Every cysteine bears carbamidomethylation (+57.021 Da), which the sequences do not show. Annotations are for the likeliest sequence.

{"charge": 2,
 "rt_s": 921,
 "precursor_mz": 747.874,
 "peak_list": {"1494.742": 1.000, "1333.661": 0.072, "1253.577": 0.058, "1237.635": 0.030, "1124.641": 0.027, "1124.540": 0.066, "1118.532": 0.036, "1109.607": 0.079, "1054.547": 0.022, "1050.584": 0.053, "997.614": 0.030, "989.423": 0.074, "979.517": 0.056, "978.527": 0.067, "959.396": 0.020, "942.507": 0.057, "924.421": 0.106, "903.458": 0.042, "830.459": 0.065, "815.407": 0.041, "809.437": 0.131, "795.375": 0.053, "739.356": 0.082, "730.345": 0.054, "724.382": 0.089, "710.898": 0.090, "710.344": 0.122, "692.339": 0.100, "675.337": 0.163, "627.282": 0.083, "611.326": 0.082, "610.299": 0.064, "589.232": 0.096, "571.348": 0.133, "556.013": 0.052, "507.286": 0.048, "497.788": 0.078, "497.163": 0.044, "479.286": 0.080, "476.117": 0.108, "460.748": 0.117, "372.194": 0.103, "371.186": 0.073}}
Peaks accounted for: y7 (795.375), y8 (924.421), y10 (1124.540), y11 (1253.577), y11++ (627.282), b5 (571.348), b7 (815.407), p-NH3++ (739.356)
Suggested sequence: LKESIEDAEFASR (90%)
Mods: none; Explained intensity: 15%; Neutral mass: 1493.733 Da

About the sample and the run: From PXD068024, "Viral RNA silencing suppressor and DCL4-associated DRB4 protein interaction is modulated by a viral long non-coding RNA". Source species: Nicotiana benthamiana. Experimental condition: material: leaf; treatment: TurboID-EYFP-p14 (bait); extract: streptavidin enrichment of biotinylated proteins; dose: 200 µM biotin; time: 40 h post-infiltration plus 6 h biotin; method: timsTOF Pro 2, DDA. Protease for the digest: trypsin.